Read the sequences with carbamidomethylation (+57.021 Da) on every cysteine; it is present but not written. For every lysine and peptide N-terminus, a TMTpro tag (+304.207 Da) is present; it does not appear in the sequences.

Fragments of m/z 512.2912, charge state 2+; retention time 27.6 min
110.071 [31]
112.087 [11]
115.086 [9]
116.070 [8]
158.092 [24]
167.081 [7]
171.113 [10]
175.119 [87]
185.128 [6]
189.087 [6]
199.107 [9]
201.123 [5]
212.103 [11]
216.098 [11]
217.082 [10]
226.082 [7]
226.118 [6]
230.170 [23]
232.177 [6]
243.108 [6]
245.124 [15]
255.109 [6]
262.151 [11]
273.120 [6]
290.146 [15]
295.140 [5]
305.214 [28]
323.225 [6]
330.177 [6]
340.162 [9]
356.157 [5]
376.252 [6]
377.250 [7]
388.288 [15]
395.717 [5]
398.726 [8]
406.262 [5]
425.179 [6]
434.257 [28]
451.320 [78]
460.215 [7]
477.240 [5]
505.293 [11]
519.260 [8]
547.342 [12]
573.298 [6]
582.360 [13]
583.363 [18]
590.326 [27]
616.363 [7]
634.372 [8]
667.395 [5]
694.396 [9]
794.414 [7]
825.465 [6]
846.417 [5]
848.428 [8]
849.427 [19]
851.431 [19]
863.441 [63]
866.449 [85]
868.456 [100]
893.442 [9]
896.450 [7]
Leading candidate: ELSGASR, probability 95%
Modified residues: only the fixed ones
Monoisotopic mass: 1022.5681 Da
Bonds covered: 5 of 6
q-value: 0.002
Source protein: Isoform 2 of Doublesex- and mab-3-related transcription factor C1 (Dmrtc1, Q9D9R7-2)
Protein's organism: Mus musculus
Ions assigned: 175.119 [y1], 262.151 [y2], 477.240 [y5], 590.326 [y6], 434.257 [b1], 547.342 [b2], 634.372 [b3], 158.092 [y1-NH3], 245.124 [y2-NH3], 460.215 [y5-NH3], 573.298 [y6-NH3], 616.363 [b3-H2O], 406.262 [a1], 216.098 [SGA internal], 112.087 [R-NH3 immonium], 305.214 [whole tag]

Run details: The sample comes from Mus musculus. Conditions of this sample: material: chondrocytes; extract: total protein (unenriched); fraction: 05. Enzymatic digestion was performed using trypsin. Note that the instrument was Orbitrap Fusion Lumos.